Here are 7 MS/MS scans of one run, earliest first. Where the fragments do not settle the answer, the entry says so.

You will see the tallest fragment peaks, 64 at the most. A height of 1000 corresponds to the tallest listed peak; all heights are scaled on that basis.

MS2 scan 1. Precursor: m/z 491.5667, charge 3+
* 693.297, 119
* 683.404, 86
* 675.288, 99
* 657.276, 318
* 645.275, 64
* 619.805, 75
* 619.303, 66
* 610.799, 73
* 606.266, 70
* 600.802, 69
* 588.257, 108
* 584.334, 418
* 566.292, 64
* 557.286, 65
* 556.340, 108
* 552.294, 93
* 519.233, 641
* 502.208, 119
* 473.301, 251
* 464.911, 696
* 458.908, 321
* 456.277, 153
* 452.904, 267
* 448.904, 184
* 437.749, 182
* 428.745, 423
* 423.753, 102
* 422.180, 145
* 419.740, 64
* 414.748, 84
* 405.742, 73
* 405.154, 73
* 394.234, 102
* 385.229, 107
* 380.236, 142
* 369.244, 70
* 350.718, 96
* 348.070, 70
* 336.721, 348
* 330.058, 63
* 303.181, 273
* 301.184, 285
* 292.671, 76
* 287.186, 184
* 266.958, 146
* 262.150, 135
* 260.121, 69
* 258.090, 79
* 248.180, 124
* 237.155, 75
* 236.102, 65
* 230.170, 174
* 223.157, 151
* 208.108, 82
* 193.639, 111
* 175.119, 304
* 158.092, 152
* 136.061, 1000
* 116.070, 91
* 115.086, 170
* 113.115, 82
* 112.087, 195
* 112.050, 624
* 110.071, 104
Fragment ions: 175.119 [y1 +R], 262.150 [y2 +S], 422.180 [y3 +C(+57.02)], 519.233 [y4 +P], 260.121 [y4^2], 193.639 [b1^2 +(+229.16)-R], 473.301 [b2 +S], 237.155 [b2^2], 301.184 [b3^2 +Q], 350.718 [b4^2 +V], 394.234 [b5^2 +S], 158.092 [y1-NH3], 405.154 [y3-NH3], 502.208 [y4-NH3], 588.257 [y5-H3PO4], 675.288 [y6-H3PO4], 456.277 [b2-NH3], 584.334 [b3-NH3], 292.671 [b3-NH3^2], 683.404 [b4-NH3], 385.229 [b5-H2O^2], 428.745 [b6-H3PO4^2], 557.286 [b8-H3PO4^2], 600.802 [b9-H3PO4^2], 458.908 [parent-H3PO4^3], 112.087 [imm R-NH3], 230.170 [whole tag]
Match: (+229.16)-RSQVSS(+79.97)PC(+57.02)SR [low]; alternatively (+229.16)-RSQVS(+79.97)SPC(+57.02)SR [low]
The peaks do not settle the modification site.
Source protein: Adenine DNA glycosylase (MUTYH, Q9UIF7); Residues: 507-516

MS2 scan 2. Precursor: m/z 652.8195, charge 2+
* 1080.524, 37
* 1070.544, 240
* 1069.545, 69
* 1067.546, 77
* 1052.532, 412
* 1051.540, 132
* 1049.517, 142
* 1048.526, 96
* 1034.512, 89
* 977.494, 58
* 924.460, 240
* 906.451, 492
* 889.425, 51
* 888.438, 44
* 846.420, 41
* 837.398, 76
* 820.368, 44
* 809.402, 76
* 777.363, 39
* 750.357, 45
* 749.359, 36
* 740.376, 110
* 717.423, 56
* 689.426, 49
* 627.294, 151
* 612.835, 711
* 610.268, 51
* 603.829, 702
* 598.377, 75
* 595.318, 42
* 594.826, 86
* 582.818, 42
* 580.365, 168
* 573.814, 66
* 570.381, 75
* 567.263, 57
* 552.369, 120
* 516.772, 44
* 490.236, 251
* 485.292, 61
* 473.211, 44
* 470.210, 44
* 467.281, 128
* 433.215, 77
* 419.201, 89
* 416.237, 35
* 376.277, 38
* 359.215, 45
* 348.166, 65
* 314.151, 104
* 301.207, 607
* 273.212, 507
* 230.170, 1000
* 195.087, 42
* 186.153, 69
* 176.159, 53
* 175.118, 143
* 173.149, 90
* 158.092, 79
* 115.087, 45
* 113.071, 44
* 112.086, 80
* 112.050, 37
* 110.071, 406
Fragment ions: 175.118 [y1 +R], 433.215 [y5], 490.236 [y6 +G], 627.294 [y7 +H], 314.151 [y7^2], 740.376 [y8 +I], 301.207 [b1 +(+229.16)-A], 158.092 [y1-NH3], 473.211 [y6-NH3], 610.268 [y7-NH3], 809.402 [y9-H3PO4], 906.451 [y10-H3PO4], 467.281 [b3-H3PO4], 580.365 [b4-H3PO4], 717.423 [b5-H3PO4], 359.215 [b5-H3PO4^2], 416.237 [b7-H3PO4^2], 516.772 [b10-H3PO4^2], 273.212 [a1], 603.829 [parent-H3PO4^2], 195.087 [internal HG], 110.071 [imm H], 112.086 [imm R-NH3], 230.170 [whole tag]
Match: (+229.16)-APS(+79.97)IHGGSGGR [very high]
PTMs: a TMT 6/10/11-plex tag on the N-terminus and phosphorylation on S3; Theoretical neutral mass: 1303.6237 Da; Backbone bonds with an ion: 6 of 10; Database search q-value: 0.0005; Source protein: Keratin, type I cytoskeletal 19 (KRT19, P08727); Residues: 33-43

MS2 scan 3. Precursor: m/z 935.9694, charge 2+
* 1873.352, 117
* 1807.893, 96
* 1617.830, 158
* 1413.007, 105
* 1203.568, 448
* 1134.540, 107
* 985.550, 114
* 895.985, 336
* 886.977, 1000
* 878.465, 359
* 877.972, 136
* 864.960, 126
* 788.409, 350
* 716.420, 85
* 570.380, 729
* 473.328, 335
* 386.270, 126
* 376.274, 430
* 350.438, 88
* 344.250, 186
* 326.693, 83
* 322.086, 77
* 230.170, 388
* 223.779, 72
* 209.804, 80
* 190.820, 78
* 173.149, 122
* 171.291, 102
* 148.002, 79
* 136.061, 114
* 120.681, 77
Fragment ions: 376.274 [y1 +K(+229.16)], 473.328 [y2 +P], 570.380 [y3 +P], 386.270 [b1 +(+229.16)-R], 788.409 [b5], 985.550 [y8-H3PO4], 1203.568 [b10-H3PO4], 886.977 [parent-H3PO4^2], 230.170 [whole tag]
Match: (+229.16)-RASEDTTSGS(+79.97)PPK(+229.16) [high]
PTMs: a TMT 6/10/11-plex tag on the N-terminus, phosphorylation on S10 and a TMT 6/10/11-plex tag on K13; Theoretical neutral mass: 1869.9239 Da; Backbone bonds with an ion: 5 of 12; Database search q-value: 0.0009; Source protein: Apoptosis inhibitor 5 (API5, Q9BZZ5); Residues: 455-467

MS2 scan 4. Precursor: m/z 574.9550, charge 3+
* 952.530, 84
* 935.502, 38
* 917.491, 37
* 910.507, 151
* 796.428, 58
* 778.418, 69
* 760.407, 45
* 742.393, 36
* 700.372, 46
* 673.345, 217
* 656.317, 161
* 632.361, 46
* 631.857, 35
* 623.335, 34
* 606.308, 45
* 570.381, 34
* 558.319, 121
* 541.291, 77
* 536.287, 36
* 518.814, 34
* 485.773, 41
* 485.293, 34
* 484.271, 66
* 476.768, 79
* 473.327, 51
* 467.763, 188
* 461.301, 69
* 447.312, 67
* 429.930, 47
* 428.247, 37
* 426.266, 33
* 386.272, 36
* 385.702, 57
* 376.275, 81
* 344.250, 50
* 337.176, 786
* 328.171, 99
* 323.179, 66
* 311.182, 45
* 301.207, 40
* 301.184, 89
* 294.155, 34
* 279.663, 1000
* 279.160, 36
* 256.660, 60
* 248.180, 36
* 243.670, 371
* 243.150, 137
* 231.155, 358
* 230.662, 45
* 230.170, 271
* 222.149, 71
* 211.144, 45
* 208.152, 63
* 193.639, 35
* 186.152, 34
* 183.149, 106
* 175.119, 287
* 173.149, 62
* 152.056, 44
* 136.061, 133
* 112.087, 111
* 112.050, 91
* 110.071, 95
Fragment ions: 175.119 [y1 +R], 386.272 [b1 +(+229.16)-R], 193.639 [b1^2], 222.149 [b2^2 +G], 558.319 [b3 +D], 279.663 [b3^2], 426.266 [b2-NH3], 541.291 [b3-NH3], 112.087 [imm R-NH3], 230.170 [whole tag]
Match: (+229.16)-RGDRTIYDY(+79.97)VR [low]; alternatively (+229.16)-RGDRTIY(+79.97)DYVR [very low]
The peaks do not settle the modification site.

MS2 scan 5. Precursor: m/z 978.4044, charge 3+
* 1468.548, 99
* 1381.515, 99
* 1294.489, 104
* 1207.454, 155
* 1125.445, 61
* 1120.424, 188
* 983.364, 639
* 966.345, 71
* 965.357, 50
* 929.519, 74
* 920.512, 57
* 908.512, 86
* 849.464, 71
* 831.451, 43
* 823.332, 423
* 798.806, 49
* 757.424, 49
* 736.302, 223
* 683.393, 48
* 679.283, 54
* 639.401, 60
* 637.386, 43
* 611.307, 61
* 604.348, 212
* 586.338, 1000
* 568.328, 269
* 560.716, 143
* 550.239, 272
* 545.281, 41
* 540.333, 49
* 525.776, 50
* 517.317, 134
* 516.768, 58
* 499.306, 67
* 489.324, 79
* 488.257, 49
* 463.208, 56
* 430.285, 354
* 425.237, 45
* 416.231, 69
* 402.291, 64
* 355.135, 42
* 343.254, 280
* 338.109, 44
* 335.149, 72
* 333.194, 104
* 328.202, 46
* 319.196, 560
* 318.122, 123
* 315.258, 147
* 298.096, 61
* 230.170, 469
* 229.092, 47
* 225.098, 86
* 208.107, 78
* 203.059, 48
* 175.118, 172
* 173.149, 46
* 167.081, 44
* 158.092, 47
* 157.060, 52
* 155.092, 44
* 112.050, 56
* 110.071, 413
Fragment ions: 175.118 [y1 +R], 335.149 [y2 +C(+57.02)], 463.208 [y3 +Q], 550.239 [y4 +S], 679.283 [y5 +E], 736.302 [y6 +G], 823.332 [y7 +S], 983.364 [y8 +C(+57.02)], 1120.424 [y9 +H], 560.716 [y9^2], 1207.454 [y10 +S], 1294.489 [y11 +S], 1381.515 [y12 +S], 1468.548 [y13 +S], 798.806 [y15^2 +GA], 343.254 [b1 +(+229.16)-L], 430.285 [b2 +S], 517.317 [b3 +S], 604.348 [b4 +S], 158.092 [y1-NH3], 318.122 [y2-NH3], 965.357 [y8-H2O], 966.345 [y8-NH3], 499.306 [b3-H2O], 586.338 [b4-H2O], 683.393 [b5-H2O], 315.258 [a1], 402.291 [a2], 489.324 [a3], 225.098 [internal SH], 229.092 [internal GGGG], 298.096 [internal HC(+57.02)], 110.071 [imm H], 230.170 [whole tag]
Match: (+229.16)-LSSSPPS(+79.97)GSGGGGGASSSSHC(+57.02)SGESQC(+57.02)R [low]; alternatively (+229.16)-LSSS(+79.97)PPSGSGGGGGASSSSHC(+57.02)SGESQC(+57.02)R [very low]; alternatively (+229.16)-LSSSPPSGS(+79.97)GGGGGASSSSHC(+57.02)SGESQC(+57.02)R [very low]
The peaks do not settle the modification site.
Source protein: Nuclear protein AMMECR1 (AMMECR1, Q9Y4X0); Residues: 13-40

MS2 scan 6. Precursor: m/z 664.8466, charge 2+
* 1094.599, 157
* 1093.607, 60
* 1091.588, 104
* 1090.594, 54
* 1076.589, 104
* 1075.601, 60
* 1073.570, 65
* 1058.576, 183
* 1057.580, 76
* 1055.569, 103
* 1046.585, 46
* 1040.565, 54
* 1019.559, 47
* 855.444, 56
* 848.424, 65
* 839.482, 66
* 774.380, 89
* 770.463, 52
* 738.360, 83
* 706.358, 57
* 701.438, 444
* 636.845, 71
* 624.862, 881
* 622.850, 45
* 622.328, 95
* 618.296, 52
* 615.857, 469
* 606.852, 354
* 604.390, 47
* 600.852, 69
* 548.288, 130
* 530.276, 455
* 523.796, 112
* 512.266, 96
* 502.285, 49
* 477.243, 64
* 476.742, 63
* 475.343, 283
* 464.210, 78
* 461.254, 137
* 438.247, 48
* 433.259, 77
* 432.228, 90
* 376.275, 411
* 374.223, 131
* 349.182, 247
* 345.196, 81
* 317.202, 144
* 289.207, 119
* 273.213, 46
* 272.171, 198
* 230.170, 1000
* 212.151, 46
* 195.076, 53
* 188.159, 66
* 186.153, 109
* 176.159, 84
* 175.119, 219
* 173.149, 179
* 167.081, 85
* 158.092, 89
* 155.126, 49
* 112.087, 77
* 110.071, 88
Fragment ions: 376.275 [y1 +K(+229.16)], 475.343 [y2 +V], 604.390 [y3 +E], 701.438 [y4 +P], 317.202 [b1 +(+229.16)-S], 374.223 [b2 +G], 461.254 [b3 +S], 770.463 [y5-H3PO4], 530.276 [b4-H3PO4], 855.444 [b7-H3PO4], 289.207 [a1], 433.259 [a3], 615.857 [parent-H3PO4^2], 230.170 [whole tag]
Match: (+229.16)-SGSS(+79.97)PEVK(+229.16) [very high]
PTMs: a TMT 6/10/11-plex tag on the N-terminus, phosphorylation on S4 and a TMT 6/10/11-plex tag on K8; Theoretical neutral mass: 1327.6790 Da; Backbone bonds with an ion: 7 of 7; Source protein: Serine/arginine repetitive matrix protein 2 (SRRM2, Q9UQ35); Residues: 1598-1605

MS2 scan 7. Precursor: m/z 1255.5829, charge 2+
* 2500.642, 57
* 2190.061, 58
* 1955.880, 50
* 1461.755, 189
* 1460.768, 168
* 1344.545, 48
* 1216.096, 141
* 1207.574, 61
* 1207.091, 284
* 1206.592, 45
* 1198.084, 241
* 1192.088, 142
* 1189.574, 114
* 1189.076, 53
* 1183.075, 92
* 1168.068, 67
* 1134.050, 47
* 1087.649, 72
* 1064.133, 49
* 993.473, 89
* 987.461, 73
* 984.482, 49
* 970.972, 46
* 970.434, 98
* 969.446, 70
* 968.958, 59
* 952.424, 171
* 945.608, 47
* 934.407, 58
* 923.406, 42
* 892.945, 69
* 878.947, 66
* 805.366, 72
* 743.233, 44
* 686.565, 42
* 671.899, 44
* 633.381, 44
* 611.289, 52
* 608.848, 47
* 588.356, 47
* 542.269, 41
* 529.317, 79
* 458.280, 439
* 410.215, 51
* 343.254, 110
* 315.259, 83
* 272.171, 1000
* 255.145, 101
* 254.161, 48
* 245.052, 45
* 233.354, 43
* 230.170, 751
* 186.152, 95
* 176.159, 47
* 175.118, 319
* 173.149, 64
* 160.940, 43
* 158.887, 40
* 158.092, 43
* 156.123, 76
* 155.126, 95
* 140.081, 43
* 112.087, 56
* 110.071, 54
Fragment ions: 175.118 [y1 +R], 272.171 [y2 +P], 343.254 [b1 +(+229.16)-I], 458.280 [b2 +D], 529.317 [b3 +A], 1087.649 [b6 +SK(+229.16)N], 1460.768 [b9 +EED], 158.092 [y1-NH3], 254.161 [y2-H2O], 255.145 [y2-NH3], 542.269 [y5-H3PO4], 952.424 [y9-H3PO4], 315.259 [a1], 1206.592 [parent-H3PO4^2], 110.071 [imm H], 112.087 [imm R-NH3], 230.170 [whole tag]
Match: (+229.16)-IDASK(+229.16)NEEDEGHSNSS(+79.97)PR [high]
PTMs: a TMT 6/10/11-plex tag on the N-terminus, a TMT 6/10/11-plex tag on K5 and phosphorylation on S16; Theoretical neutral mass: 2509.1488 Da; Backbone bonds with an ion: 7 of 17; Source protein: Heterogeneous nuclear ribonucleoprotein D0 (HNRNPD, Q14103); Residues: 68-85

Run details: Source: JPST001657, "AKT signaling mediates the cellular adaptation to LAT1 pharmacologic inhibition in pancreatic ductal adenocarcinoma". Organism of origin: Homo sapiens. The peptides result from digestion with trypsin. Acquisition was done on Q Exactive.